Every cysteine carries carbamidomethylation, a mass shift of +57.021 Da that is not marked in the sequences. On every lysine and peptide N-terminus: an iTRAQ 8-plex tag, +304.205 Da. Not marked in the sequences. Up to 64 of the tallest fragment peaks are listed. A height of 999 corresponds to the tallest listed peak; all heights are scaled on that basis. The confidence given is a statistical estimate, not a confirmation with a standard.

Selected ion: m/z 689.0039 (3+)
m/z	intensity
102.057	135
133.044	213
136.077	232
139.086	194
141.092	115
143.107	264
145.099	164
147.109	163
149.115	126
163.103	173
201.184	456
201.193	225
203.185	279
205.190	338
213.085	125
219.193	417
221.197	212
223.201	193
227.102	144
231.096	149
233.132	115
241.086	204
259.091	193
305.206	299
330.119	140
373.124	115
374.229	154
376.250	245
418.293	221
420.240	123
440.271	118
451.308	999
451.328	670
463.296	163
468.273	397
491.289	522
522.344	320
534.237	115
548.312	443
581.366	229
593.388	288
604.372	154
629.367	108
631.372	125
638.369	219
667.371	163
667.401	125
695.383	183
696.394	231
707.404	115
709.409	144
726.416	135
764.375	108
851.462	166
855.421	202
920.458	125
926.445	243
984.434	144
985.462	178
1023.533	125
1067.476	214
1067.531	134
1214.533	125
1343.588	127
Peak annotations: 593.388 [y3 +AAK] | 851.462 [y5 +EE] | 491.289 [b1 +W] | 548.312 [b2 +G] | 695.383 [b3 +F] | 855.421 [b4 +C] | 1214.533 [b7 +ETE] | 1343.588 [b8 +E] | 1067.476 [b6-H2O] | 463.296 [a1]
Peptide candidates:
- WGFCETEEEAAK [99%]
Chemical formula: C77[13C]14H137N21[15N]2O29S
Theoretical neutral mass: 2064.0084 Da
Protein: Fibronectin type-II domain-containing protein (SEL1L, A0ABI7XVY0)
Taxon: Felis catus

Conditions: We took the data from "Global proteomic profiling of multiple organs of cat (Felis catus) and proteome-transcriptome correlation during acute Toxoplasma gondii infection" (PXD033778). The biological material was derived from Felis catus. Recorded for this sample: time: 7 days post-infection. Digest: trypsin. Data were collected on TripleTOF 5600.